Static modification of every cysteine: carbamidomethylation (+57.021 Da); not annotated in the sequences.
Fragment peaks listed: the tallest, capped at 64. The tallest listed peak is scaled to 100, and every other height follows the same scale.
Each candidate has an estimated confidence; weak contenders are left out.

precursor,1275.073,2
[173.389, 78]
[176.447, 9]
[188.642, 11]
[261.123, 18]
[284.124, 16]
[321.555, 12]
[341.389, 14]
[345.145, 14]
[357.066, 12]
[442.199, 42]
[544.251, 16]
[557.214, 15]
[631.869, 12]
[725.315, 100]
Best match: AIM[Oxidation]DAASGGYGLIDGTDTVPADPYY (tentative)
Observed mass: 2548.131 Da
Peak assignments: 261.123: int PY | 284.124: int PAD | 345.145: y2 | 442.199: y3 | 557.214: y4 | 725.315: y6

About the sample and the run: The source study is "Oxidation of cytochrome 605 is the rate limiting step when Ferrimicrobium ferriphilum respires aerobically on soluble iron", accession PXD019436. Sample organism: Ferrimicrobium acidiphilum DSM 19497. Sample details: run type: fraction series; strain: DSM 19497; material: cells; fraction: basic reverse phase fraction 09. Proteins were cut into peptides with trypsin. The mass spectrometer used was Orbitrap Fusion, with HCD as the fragmentation method.